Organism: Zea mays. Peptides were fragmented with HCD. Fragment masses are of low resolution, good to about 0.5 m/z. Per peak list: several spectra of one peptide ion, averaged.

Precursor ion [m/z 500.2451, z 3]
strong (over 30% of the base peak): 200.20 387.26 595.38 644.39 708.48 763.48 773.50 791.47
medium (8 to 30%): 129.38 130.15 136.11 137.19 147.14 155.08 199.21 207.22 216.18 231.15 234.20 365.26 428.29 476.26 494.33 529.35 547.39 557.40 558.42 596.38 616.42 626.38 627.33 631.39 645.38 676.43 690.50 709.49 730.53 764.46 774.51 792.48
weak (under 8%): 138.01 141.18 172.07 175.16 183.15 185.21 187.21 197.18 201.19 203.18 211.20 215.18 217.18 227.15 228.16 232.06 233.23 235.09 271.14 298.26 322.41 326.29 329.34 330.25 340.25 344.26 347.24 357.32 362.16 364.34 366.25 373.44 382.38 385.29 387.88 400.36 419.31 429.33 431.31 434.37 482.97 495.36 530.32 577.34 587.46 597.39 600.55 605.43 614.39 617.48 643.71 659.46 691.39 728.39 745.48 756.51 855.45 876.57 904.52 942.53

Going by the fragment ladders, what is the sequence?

Precursor (3+) at m/z 500.2451: neutral mass 1497.713 Da.

y ladder from the C-terminus, baseline water + proton = 19.018:
y1 147.14: +128.12 = K/Q
y2 234.20: +87.06 = S
y3 365.26: +131.06 = M
y4 494.33: +129.07 = E
y5 595.38: +101.05 = T
y6 708.48: +113.10 = L/I
y7 855.45: +146.97 = F
y8 942.53: +87.08 = S
Spacing between the final y ion and MH+: 556.19 = a gap that this step does not resolve

b ions, from the N-terminus, starting at a proton (1.007):
b? 357.32: +356.31 = a gap that this step does not resolve
b? 557.40: +200.08 = a mass that would fit A + E, or C + P, or L/I + S, or T + V
b? 644.39: +86.99 = S
b? 791.47: +147.08 = F
b? 904.52: +113.05 = L/I

Putting the steps together: [356.31 Da][200.08 Da]SFLTEMS(K/Q). This is not a full sequence. L stands for leucine or isoleucine, which have the same mass.

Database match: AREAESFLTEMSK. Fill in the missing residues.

ARE weighs 356.181, for the gap of 356.31.
AE weighs 200.080, for the gap of 200.08.
The whole peptide comes to 1497.713 Da, against 1497.713 measured.

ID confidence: 99%
Annotation:
| m/z | ion |
|---|---|
| 773.50 | b(7)-H2O |
| 595.38 | y(5) |
| 644.39 | b(6) |
| 791.47 | b(7) |
| 200.20 | a(2) |
| 387.26 | b(7)-H2O^2 |
| 708.48 | y(6) |
| 626.38 | b(6)-H2O |
| 557.40 | b(5) |
| 365.26 | y(3) |
| 234.20 | y(2) |
| 596.38 | y(5) isotope |
| 792.48 | b(7) isotope |
| 645.38 | b(6) isotope |
| 494.33 | y(4) |
| 428.29 | b(4) or y(7)^2 |
| 709.49 | y(6) isotope |
| 627.33 | b(6)-H2O isotope |
| 147.14 | y(1) |
| 774.51 | b(7)-H2O isotope |
| 529.35 | a(5) |
| 476.26 | y(4)-H2O |
| 558.42 | b(5) isotope |
| 216.18 | y(2)-H2O |
| 211.20 | b(2)-NH3 |
| 357.32 | b(3) |
| 366.25 | y(3) isotope |
| 577.34 | y(5)-H2O |
| 855.45 | y(7) |
| 904.52 | b(8) |
| 340.25 | b(3)-NH3 |
| 495.36 | y(4) isotope |
| 347.24 | y(3)-H2O |
| 942.53 | y(8) |